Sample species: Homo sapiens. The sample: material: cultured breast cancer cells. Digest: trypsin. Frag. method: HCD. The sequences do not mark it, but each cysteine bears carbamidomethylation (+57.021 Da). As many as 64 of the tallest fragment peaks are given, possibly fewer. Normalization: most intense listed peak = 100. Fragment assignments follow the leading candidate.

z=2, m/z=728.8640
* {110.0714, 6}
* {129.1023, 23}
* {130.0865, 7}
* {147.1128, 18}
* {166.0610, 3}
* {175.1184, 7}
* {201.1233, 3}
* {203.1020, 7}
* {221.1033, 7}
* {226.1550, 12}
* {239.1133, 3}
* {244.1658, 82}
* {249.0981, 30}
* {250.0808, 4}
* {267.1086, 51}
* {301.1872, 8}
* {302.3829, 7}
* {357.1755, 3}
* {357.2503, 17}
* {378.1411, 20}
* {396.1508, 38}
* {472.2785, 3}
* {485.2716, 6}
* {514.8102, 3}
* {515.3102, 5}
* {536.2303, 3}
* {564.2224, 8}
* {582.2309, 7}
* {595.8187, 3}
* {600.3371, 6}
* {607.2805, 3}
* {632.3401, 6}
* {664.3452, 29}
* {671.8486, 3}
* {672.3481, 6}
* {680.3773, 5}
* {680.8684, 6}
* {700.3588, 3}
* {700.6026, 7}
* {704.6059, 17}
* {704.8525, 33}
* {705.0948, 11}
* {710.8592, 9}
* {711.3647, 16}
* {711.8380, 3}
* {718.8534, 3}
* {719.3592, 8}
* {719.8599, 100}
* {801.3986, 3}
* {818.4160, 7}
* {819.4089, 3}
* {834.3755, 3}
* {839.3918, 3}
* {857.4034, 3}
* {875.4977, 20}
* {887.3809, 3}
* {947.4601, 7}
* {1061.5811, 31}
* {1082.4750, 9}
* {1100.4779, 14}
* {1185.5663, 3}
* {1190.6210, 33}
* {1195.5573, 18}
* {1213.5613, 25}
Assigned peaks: {"110.0714": "imm(H)", "129.1023": "y1-H2O", "130.0865": "y1-NH3", "147.1128": "y1", "226.1550": "y2-H2O", "239.1133": "a2", "244.1658": "y2", "249.0981": "b2-H2O", "267.1086": "b2", "357.1755": "QDL internal", "357.2503": "y3", "378.1411": "b3-H2O", "396.1508": "b3", "472.2785": "y4", "485.2716": "KQDL internal", "564.2224": "b4-H2O", "582.2309": "b4", "595.8187": "y9^2+", "600.3371": "y5", "607.2805": "b9^2+", "664.3452": "y10^2+", "719.8599": "parent-H2O^2+", "839.3918": "b6-H2O", "857.4034": "b6", "875.4977": "y7", "1061.5811": "y8", "1082.4750": "b8-H2O", "1100.4779": "b8", "1185.5663": "a9", "1190.6210": "y9", "1195.5573": "b9-H2O", "1213.5613": "b9"}
Rank 1: EHEWFKQDLPK
Confidence in the match: near certain, 99%
Elemental formula: C68H97N17O19 | Theoretical neutral mass: 1455.7147 Da | Precursor mass error: -0.8 ppm | Backbone bonds with an ion: 9 of 10 | Species: Homo sapiens | Measured neutral mass: 1455.713 Da | Order taken from the database: F5-K6